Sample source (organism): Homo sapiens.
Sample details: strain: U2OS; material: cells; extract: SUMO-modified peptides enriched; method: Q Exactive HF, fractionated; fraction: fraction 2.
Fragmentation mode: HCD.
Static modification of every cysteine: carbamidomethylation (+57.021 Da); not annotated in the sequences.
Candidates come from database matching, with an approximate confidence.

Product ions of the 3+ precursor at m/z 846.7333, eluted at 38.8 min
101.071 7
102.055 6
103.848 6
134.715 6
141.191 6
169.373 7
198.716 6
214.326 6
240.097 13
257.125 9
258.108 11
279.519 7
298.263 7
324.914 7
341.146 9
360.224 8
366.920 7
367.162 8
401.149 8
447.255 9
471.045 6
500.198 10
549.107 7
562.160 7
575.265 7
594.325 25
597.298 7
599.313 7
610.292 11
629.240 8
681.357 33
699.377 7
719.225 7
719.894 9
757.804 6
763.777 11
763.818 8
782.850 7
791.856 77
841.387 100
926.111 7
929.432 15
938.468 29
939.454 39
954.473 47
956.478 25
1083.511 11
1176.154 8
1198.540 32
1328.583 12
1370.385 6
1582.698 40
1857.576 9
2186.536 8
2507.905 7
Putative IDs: {"DQ[+0.9840]VKVKQEPGTEDEICSFSGGVK": "60%", "DQVKVKQ[+0.9840]EPGTEDEICSFSGGVK": "25%"}
Source protein: E3 ubiquitin-protein ligase TRIM33 (TRIM33, Q9UPN9)
Protein's organism: Homo sapiens
Assignments for the leading candidate: 841.387 is y8; 791.856 is y15++; 954.473 is y9; 1582.698 is y15; 681.357 is y7; 1198.540 is y11; 594.325 is y6; 929.432 is b16++; 240.097 is internal QE-H2O; 1083.511 is y10; 258.108 is internal QE; 500.198 is internal PGTED; 447.255 is y5; 629.240 is internal PGTEDE; 360.224 is y4; 101.071 is Imm-Q; 782.850 is y15-H2O++; 102.055 is Imm-E